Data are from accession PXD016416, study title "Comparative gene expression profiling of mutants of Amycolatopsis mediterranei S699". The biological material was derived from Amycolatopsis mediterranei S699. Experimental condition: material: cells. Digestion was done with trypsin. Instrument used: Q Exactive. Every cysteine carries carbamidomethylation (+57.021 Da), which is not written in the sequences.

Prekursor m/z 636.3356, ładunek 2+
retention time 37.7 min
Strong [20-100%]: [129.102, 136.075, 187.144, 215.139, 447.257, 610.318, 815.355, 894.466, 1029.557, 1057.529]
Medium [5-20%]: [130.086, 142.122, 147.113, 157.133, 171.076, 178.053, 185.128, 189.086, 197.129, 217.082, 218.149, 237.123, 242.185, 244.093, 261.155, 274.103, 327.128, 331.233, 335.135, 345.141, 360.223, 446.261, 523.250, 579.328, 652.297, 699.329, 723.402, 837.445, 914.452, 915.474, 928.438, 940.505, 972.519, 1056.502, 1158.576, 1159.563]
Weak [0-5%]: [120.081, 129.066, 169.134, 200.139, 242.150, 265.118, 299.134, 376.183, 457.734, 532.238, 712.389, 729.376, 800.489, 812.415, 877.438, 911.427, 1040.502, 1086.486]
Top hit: ITYGNLYSNVK (confidence 99%)
Mods: none | Chemical formula: C58H90N14O18 | Precursor mass error: +0.7 ppm | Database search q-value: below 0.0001 | Species: Amycolatopsis mediterranei | Measured neutral mass: 1270.657 Da
Marked peaks:
mz,ion
147.113,y1
360.223,y3
447.257,y4
610.318,y5
723.402,y6
837.445,y7
894.466,y8
1057.529,y9
1158.576,y10
215.139,b2
129.102,y1-H2O
130.086,y1-NH3
877.438,y8-NH3
1040.502,y9-NH3
197.129,b2-H2O
532.238,b5-NH3
187.144,a2
335.135,internal-YGN
136.075,Imm-Y
Probable second peptide in the scan: TDGALYEFDNK [z=2] - b2 217.082, y2 261.155, b3 274.103, b4 345.141, y3 376.183, y4 523.250, y5 652.297, y6 815.355, y7 928.438, y9 1056.502